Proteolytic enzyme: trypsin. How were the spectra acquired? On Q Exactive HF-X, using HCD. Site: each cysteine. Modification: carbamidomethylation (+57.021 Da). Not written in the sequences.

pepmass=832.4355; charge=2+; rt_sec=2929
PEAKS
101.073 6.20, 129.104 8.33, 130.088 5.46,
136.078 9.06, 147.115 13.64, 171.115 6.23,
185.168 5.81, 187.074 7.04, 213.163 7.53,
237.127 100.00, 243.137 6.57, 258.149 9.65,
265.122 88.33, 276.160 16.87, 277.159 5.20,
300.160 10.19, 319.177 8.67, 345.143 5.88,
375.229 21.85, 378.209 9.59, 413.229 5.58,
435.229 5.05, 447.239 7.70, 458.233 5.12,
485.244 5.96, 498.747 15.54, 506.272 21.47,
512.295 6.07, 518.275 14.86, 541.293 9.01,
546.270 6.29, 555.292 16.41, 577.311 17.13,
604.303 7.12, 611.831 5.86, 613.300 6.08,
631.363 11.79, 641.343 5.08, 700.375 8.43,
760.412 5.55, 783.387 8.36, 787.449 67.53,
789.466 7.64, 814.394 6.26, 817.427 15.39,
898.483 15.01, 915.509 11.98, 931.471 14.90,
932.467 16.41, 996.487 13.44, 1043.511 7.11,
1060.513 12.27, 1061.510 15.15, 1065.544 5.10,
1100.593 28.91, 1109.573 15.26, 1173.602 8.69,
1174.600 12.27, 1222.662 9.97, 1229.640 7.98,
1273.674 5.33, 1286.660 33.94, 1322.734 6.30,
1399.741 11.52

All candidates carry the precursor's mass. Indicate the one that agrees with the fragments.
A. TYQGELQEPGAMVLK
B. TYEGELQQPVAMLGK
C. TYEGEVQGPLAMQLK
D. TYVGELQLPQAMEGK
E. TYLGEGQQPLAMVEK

E
The b and y ion matches total 4 for A, 4 for B, 4 for C, 4 for D and 15 for E.

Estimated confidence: 99%
Annotation: 237.127 (a2+), 265.122 (b2+), 787.449 (y7+), 1286.660 (y12+), 1100.593 (y10+), 375.229 (y3+), 506.272 (y4+), 577.311 (y5+), 276.160 (y2+), 898.483 (y8-NH3+), 147.115 (y1+), 915.509 (y8+), 1399.741 (y13+), 300.160 (int. LGE), 258.149 (y2-H2O+), 378.209 (b3+), 136.078 (Imm-Y), 700.375 (y13++), 129.104 (y1-H2O+), 1229.640 (y11+), 187.074 (int. GE), 171.115 (int. LG), 101.073 (Imm-Q), 512.295 (int. PLAMV), 413.229 (int. PLAM), 130.088 (y1-NH3+), 277.159 (int. YL), 641.343 (int. PLAMVE), 435.229 (b4+)
Likely also present: LSSVQHSEQILVLENGELAQSGR (3+, m/z 832.12): 319.177 (y3+), 447.239 (y4+), 518.275 (y5+), 631.363 (y6+), 817.427 (y8+), 931.471 (y9+), 996.487 (b9+), 1060.513 (y10+), 1109.573 (b10+), 1173.602 (y11+), 1222.662 (b11+)